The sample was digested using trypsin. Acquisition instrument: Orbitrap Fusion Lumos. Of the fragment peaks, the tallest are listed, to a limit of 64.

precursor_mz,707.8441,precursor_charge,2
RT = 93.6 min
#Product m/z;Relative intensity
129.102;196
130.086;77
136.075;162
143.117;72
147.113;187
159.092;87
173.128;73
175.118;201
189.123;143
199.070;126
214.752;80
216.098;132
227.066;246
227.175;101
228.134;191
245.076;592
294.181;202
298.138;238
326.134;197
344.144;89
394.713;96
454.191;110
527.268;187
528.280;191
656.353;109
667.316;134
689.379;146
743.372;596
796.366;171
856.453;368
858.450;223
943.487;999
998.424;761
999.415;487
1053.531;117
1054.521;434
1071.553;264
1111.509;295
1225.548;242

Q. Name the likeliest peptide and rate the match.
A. {"EDVQSLSQSFFK": 0.99}

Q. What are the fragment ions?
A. 129.10 = y1-18, 130.09 = y1-17, 147.11 = y1, 216.10 = internal QS, 227.07 = b2-18, 228.13 = internal VQ, 245.08 = b2, 294.18 = y2, 326.13 = b3-18, 344.14 = b3, 454.19 = b4-18, 527.27 = y9-18(2+), 528.28 = y4, 743.37 = y6, 856.45 = y7, 943.49 = y8, 1053.53 = y9-18, 1054.52 = y9-17, 1071.55 = y9

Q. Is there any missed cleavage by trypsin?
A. Count: 0.

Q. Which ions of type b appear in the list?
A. b2 and b3.

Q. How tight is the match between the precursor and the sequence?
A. Since the calculated m/z is 707.8461, the error works out to -2.8 ppm.

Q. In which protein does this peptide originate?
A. Cholesterol transporter ABCA5 (ABCA5, Q8WWZ7), residues 1574 to 1585.